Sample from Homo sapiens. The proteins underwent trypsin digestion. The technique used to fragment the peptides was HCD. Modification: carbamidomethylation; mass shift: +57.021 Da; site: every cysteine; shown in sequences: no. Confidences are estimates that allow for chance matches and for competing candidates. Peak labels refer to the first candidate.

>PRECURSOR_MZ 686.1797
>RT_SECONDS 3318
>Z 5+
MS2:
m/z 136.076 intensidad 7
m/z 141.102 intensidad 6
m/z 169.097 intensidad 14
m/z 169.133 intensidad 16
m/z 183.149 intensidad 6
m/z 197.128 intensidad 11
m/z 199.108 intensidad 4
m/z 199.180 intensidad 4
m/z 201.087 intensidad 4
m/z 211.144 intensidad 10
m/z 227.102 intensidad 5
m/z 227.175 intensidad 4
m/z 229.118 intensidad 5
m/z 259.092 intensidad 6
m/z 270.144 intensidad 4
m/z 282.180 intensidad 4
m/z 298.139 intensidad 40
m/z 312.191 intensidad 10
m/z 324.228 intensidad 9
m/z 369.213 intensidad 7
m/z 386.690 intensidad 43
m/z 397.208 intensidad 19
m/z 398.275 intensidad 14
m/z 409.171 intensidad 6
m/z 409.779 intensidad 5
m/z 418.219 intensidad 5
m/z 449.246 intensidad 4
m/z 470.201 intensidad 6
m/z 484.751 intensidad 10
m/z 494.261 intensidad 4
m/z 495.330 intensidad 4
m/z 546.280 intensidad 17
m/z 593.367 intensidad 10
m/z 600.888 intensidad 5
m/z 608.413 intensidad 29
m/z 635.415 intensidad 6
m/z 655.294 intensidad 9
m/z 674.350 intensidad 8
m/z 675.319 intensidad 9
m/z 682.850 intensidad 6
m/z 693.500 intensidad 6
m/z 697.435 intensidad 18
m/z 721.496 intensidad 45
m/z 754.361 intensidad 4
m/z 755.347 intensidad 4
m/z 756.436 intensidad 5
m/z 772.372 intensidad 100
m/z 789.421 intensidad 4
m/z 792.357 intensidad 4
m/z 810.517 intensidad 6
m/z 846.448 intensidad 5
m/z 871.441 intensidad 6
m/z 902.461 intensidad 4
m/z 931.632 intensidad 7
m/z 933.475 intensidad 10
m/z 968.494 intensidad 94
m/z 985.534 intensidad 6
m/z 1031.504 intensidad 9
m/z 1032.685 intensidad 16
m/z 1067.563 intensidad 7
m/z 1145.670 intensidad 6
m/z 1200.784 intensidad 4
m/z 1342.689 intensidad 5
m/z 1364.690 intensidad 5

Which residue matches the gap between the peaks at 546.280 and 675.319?
Taking the difference yields 129.039, in agreement with glutamate (E), residue mass 129.043.

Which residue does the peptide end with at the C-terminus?
Residue: arginine (R).

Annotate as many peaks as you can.
136.076 is immonium Y, 141.102 is b3-H2O^2, 169.097 is int PA, 169.133 is int VP-CO, 183.149 is int PL-CO, 197.128 is int VP, 199.108 is int TP, 199.180 is int LL-CO, 201.087 is int AE, 211.144 is int PL, 227.102 is int EP, 227.175 is int LL, 229.118 is int VE, 259.092 is int EE, 270.144 is int TPA, 282.180 is b3-NH3, 298.139 is int EPA, 312.191 is int PLT, 324.228 is int PLL, 386.690 is y6^2, 397.208 is int PAEV, 398.275 is b4, 409.779 is b8^2, 418.219 is y3, 484.751 is y8^2, 494.261 is int PAEVP, 495.330 is b5, 546.280 is y4, 593.367 is int PLTPAI, 600.888 is b12^2, 608.413 is b6, 635.415 is int PLLPLT, 675.319 is y5, 682.850 is y12^2, 693.500 is a7, 721.496 is b7, 754.361 is y6-H2O, 755.347 is y6-NH3, 772.372 is y6, 871.441 is y7, 931.632 is b9, 968.494 is y8, 1032.685 is b10, 1067.563 is y9, 1364.690 is y12

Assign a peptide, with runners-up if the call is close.
KLGVPLLPLTPAIYTGAVEEPAEVPVPEQGWR
Match confidence: high

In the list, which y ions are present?
y3, y4, y5, y6, y7, y8, y9 and y12.